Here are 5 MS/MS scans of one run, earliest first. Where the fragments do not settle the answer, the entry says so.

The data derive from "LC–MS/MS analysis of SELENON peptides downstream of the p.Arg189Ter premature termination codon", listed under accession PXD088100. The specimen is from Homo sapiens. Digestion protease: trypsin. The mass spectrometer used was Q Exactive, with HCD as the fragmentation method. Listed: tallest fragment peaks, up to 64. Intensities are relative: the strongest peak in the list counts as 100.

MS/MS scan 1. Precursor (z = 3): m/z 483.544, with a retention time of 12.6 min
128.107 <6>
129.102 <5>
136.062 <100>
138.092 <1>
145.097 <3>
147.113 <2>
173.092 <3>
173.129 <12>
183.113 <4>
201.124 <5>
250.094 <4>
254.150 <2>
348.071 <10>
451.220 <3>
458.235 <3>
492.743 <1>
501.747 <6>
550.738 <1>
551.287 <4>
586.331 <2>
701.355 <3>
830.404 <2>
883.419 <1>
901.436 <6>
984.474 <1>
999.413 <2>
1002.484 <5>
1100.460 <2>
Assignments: none
Top hit: no confident match

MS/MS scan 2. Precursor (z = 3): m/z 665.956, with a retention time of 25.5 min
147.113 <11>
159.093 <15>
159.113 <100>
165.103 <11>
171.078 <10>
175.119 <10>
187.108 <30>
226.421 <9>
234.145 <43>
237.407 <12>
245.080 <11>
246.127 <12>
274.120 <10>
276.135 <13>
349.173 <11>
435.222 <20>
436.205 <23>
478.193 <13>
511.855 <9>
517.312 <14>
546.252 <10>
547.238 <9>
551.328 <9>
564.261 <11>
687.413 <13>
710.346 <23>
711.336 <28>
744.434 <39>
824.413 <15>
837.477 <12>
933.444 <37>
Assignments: none
Top hit: not identified

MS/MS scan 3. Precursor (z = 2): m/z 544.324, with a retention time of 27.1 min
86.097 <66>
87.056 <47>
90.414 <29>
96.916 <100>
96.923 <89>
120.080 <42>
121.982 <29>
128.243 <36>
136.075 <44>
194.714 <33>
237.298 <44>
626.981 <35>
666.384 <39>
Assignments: none
Top hit: unidentified

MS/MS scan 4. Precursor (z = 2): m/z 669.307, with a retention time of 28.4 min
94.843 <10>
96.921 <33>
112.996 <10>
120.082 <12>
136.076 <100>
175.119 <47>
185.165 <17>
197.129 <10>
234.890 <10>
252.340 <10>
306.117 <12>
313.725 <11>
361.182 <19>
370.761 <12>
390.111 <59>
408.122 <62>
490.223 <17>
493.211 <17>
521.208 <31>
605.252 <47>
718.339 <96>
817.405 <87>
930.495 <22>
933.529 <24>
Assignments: none
Top hit: no peptide assigned

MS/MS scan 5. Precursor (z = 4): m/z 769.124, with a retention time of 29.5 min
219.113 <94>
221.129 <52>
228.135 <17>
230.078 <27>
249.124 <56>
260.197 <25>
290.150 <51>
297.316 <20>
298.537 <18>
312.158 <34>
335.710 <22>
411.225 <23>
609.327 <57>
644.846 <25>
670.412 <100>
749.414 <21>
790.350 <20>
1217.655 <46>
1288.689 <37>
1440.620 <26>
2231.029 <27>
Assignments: none
Top hit: unidentified